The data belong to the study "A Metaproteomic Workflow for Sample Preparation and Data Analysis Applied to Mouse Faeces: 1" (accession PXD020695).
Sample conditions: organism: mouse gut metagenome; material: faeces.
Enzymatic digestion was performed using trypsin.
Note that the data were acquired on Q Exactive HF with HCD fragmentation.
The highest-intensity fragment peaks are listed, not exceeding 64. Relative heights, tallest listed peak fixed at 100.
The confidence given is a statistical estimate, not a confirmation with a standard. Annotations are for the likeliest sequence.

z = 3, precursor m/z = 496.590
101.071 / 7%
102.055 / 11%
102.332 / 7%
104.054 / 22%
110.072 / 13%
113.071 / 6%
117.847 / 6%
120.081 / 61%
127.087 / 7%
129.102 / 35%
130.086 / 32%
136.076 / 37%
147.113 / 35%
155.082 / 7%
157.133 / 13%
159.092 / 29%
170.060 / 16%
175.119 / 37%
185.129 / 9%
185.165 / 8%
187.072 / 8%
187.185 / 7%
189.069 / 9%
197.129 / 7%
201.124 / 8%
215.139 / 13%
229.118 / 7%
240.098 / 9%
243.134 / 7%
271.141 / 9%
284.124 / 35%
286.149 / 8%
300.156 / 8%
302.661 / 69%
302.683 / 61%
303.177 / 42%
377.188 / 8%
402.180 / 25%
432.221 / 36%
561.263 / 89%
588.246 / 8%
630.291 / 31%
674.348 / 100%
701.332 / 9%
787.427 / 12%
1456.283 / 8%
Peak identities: 101.071 [Q immonium], 102.055 [E immonium], 104.054 [M immonium], 157.133 [int(AI-CO)], 175.119 [y1], 185.129 [int(AI)], 187.072 [int(DA)], 189.069 [b2], 201.124 [int(ID-CO)], 215.139 [int(LE-CO)], 229.118 [int(ID)], 243.134 [int(LE)], 271.141 [int(GAAA)], 286.149 [y2-NH3], 300.156 [int(AID)], 303.177 [y2], 402.180 [b5], 432.221 [y3], 561.263 [y4], 630.291 [b7], 674.348 [y5], 701.332 [b8], 787.427 [y6]
Peptide candidates:
  MGAAAIDALLEEQR	firm
Modified residues: none
Monoisotopic mass: 1486.7450 Da
Intensity explained: 50%
Cleavages seen: 9 of 13
Measured neutral mass: 1486.748 Da